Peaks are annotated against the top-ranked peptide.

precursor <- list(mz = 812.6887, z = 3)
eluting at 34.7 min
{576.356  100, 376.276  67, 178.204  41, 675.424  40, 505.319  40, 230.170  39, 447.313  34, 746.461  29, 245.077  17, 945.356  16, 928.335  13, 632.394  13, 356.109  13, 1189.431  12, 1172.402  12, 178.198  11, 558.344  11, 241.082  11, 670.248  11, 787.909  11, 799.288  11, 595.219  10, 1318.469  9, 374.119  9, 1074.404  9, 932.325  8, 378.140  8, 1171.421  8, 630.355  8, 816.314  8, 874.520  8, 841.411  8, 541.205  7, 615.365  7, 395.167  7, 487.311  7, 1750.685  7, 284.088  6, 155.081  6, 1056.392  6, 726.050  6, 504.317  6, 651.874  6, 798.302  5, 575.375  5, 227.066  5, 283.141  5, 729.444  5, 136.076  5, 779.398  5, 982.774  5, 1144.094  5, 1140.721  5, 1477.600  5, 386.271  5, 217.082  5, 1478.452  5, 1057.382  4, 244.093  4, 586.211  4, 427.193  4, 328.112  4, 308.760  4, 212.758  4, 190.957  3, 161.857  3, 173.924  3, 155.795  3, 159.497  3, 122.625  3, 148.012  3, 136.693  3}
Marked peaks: 136.076: imm(Y) | 217.082: int. ED-CO | 227.066: int. ED-H2O | 230.170: intact tag | 241.082: b2-NH3 | 244.093: int. DGA | 245.077: int. ED | 356.109: int. EED-H2O | 374.119: int. EED | 376.276: y1 | 378.140: b3-NH3 | 395.167: b3 | 487.311: y2-H2O | 505.319: y2 | 541.205: b4-NH3 | 558.344: y3-H2O | 576.356: y3 | 586.211: b9-H2O++ | 595.219: b9++ | 670.248: b5-NH3 | 675.424: y4 | 746.461: y5 | 798.302: b6-H2O | 799.288: b6-NH3 | 816.314: b6 | 874.520: y7 | 928.335: b7-NH3 | 945.356: b7 | 1056.392: b8-H2O | 1057.382: b8-NH3 | 1074.404: b8 | 1171.421: b9-H2O | 1172.402: b9-NH3 | 1189.431: b9 | 1318.469: b10
Suggested sequence: QEHYEEEEDEEDGAAVAEK[TMT6plex]
Match confidence: very strong, 99%
Modifications: a TMT 6/10/11-plex tag on K19
Calculated monoisotopic mass: 2435.0451 Da
Mass error: -0.4 ppm
Explained intensity: 68%
Bond coverage: 12 of 18
Order taken from the database: Q1-H3, Y4-E6, E11-D12, G13-A14

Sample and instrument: The sample was prepared from Mus musculus. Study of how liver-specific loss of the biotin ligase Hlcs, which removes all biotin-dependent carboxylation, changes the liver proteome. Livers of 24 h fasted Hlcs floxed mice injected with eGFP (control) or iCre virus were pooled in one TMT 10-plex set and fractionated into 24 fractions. Experimental condition: run type: fraction series; material: liver; genotype: Hlcs floxed; time: 24 h fasted; tmt mix: eGFP-injected control and iCre-injected Hlcs liver knockout; fraction: 7. The enzyme used for digestion was trypsin. The mass spectrometer used was Orbitrap Fusion Lumos, with HCD as the fragmentation method.